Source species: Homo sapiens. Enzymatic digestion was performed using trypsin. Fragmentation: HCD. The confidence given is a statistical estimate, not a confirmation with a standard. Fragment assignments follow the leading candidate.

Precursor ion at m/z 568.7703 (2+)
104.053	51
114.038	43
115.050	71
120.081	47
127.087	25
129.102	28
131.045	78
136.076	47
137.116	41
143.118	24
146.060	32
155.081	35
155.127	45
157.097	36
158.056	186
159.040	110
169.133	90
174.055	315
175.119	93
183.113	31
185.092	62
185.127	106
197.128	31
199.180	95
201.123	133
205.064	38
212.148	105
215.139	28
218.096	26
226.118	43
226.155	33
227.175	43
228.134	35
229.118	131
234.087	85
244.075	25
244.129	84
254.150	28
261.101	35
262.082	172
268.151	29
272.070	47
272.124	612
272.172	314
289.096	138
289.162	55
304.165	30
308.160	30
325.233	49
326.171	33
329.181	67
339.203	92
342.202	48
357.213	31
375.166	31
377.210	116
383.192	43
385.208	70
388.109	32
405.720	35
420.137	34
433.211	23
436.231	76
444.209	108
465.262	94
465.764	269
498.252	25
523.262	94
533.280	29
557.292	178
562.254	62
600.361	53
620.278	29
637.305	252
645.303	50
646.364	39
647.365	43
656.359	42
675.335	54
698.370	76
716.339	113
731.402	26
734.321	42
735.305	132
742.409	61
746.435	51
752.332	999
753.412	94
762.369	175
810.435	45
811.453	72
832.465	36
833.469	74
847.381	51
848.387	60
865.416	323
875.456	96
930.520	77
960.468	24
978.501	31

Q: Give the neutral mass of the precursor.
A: 1135.526 Da. Working: subtract the proton mass 1.00728 from the m/z, then multiply by 2.

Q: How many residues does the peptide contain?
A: The peptide is 9 residues long.

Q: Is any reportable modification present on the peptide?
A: Yes, specifically carbamylation on the N-terminus.

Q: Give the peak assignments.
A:
752.332 → y6
272.124 → b2
865.416 → y7
637.305 → y5
735.305 → y6-NH3
159.040 → b1
523.262 → y4
175.119 → y1
244.129 → a2
131.045 → a1
436.231 → y3
385.208 → b3
289.162 → y2
342.202 → int LID
120.081 → imm(F)
734.321 → y6-H2O
357.213 → a3
978.501 → y8
620.278 → y5-NH3
433.211 → y7²⁺

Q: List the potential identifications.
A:
1) [Carbamyl]-DLIDNSFNR: 99%

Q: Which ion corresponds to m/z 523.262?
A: m/z 523.262: y4, the last 4 residues (SFNR), charge 1+.

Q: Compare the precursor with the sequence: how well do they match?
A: The calculated m/z equals 568.7702; accordingly, the error equals +0.2 ppm.

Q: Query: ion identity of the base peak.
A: The peak at m/z 752.332 is assigned to y6, which represents the last 6 residues (DNSFNR), charge 1+.